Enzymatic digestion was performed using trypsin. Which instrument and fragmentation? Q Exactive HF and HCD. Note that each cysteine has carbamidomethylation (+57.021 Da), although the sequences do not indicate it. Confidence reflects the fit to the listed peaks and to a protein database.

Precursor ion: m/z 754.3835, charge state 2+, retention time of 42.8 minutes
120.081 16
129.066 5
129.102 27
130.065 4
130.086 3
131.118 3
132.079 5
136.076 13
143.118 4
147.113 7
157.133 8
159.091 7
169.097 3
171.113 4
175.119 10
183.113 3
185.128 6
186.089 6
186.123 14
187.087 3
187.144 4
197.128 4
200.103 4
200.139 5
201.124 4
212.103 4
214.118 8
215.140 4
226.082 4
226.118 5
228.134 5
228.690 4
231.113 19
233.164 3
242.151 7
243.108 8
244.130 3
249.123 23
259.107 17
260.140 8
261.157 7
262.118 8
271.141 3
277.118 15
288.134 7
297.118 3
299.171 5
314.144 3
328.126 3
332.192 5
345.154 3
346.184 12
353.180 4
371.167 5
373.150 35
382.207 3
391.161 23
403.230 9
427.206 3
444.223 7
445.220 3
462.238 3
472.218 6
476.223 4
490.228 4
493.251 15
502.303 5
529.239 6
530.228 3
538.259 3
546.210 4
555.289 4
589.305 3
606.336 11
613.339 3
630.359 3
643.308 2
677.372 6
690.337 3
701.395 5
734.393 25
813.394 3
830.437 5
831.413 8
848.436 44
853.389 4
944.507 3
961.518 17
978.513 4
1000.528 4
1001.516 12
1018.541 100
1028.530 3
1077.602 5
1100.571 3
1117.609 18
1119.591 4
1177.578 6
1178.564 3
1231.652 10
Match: EFNVGLNGALFGNR
P(correct): 0.99
Other possibilities: n/a
Mods: none
Elemental formula: C67H102N20O20
Theoretical neutral mass: 1506.7579 Da
Bonds covered: 11 of 13
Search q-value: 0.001
Precursor neutral mass: 1506.752 Da
Fragment assignments: 175.119 y(1); 346.184 y(3); 493.251 y(4); 606.336 y(5); 677.372 y(6); 734.393 y(7); 848.436 y(8); 961.518 y(9); 1018.541 y(10); 1117.609 y(11); 1231.652 y(12); 277.118 b(2); 391.161 b(3); 490.228 b(4); 476.223 y(4)-NH3; 589.305 y(5)-NH3; 1001.516 y(10)-NH3; 259.107 b(2)-H2O; 373.150 b(3)-H2O; 472.218 b(4)-H2O; 529.239 b(5)-H2O; 530.228 b(5)-NH3; 643.308 b(6)-NH3; 813.394 b(8)-H2O; 249.123 a(2); 129.066 int(GA); 143.118 int(GL-CO); 157.133 int(AL-CO); 171.113 int(GL); 185.128 int(AL); 186.123 int(NV-CO); 200.139 int(LN-CO); 214.118 int(NV); 228.134 int(LN); 242.151 int(GAL); 243.108 int(NGA); 262.118 int(FN); 271.141 int(NVG); 120.081 immonium F